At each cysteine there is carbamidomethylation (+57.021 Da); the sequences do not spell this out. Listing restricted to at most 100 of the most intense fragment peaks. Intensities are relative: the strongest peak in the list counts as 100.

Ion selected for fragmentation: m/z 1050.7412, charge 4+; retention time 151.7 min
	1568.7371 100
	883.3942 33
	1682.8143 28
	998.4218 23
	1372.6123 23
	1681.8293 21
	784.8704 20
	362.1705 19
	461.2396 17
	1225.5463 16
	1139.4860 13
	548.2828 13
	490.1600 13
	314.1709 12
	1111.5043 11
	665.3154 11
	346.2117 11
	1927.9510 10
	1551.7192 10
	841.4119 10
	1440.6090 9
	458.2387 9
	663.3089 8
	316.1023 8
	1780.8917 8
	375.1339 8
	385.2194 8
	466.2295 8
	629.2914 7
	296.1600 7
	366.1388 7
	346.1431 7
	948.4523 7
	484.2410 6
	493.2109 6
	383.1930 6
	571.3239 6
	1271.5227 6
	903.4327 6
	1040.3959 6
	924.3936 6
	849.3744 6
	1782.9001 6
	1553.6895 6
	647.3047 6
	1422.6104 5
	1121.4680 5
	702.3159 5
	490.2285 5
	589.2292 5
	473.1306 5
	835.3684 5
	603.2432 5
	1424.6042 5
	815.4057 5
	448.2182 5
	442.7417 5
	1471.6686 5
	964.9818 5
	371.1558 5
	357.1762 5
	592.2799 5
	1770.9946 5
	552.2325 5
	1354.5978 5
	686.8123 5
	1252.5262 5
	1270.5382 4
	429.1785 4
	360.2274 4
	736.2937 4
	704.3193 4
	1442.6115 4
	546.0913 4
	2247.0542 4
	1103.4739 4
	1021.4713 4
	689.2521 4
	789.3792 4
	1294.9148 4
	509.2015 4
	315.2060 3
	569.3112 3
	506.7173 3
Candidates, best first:
1) EALSTYGSDSQMTSLLDQMDVFVLPVFNIDGYDYTHK (99%)
Modified residues: none | Chemical formula: C187H279N43O63S2 | Intensity explained: 68% | Bond coverage: 16 of 36 | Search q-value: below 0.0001
Labelled peaks:
y3	385.2194
y4	548.2828
y5	663.3089
y7	883.3942
y8	998.4218
y9	1111.5043
y10	1225.5463
y11	1372.6123
y11^2+	686.8123
y13	1568.7371
y13^2+	784.8704
y14	1681.8293
y14^2+	841.4119
y15	1780.8917
y16	1927.9510
b3	314.1709
b6	665.3154
b9	924.3936
b11	1139.4860
y11-18	1354.5978
y13-17	1551.7192
b3-18	296.1600
b4-18	383.1930
b5-18	484.2410
b6-18	647.3047
b7-18	704.3193
b11-18	1121.4680
b15-18	1553.6895
MDV internal	346.1431
VFV internal	346.2117
LDQ internal	357.1762
FVL internal	360.2274
DVF internal	362.1705
DQM internal	375.1339
PVFN internal	458.2387
DVFV internal	461.2396
DQMD internal	490.1600
FNID internal	490.2285
MDVF internal	493.2109
PVFNI internal	571.3239

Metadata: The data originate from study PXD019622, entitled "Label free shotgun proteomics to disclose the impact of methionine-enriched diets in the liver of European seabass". The biological source of the sample is Dicentrarchus labrax. Conditions of this sample: material: liver; time: 85 days of feeding. For digestion, trypsin was used. The data come from Q Exactive.